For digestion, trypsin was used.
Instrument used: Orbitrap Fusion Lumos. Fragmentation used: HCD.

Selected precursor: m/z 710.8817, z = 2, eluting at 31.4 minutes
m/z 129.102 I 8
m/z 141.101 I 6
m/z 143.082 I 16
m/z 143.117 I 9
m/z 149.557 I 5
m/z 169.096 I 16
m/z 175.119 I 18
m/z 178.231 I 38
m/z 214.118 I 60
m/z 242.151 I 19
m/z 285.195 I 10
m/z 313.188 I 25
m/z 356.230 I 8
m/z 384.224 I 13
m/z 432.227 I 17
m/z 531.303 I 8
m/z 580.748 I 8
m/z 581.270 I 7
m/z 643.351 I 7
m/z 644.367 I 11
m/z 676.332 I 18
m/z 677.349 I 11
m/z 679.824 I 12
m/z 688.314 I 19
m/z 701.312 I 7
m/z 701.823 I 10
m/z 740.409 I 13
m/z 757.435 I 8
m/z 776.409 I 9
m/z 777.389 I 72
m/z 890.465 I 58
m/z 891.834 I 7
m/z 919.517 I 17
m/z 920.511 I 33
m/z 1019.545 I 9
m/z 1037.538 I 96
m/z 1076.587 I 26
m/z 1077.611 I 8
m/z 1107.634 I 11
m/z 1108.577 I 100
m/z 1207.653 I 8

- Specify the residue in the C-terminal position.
  It is arginine (R).

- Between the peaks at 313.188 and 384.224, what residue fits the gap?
  Peak-to-peak difference 71.036; matches alanine (A), residue mass 71.037.

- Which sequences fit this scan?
  AAAVAFITNTASQR (confidence 0.99)

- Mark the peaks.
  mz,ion
143.082,b2
175.119,y1
214.118,b3
242.151,int(AAV)
313.188,b4
356.230,a5
384.224,b5
644.367,b7
676.332,y6
777.389,y7
890.465,y8
1019.545,y9-H2O
1037.538,y9
1108.577,y10
1207.653,y11

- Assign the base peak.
  That's y10 at m/z 1108.577, in other words the last 10 residues (AFITNTASQR), charge 1+.

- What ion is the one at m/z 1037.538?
  m/z: 1037.538 | Ion: y9 | Description: the last 9 residues (FITNTASQR), charge 1+

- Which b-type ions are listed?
  b2, b3, b4, b5 and b7.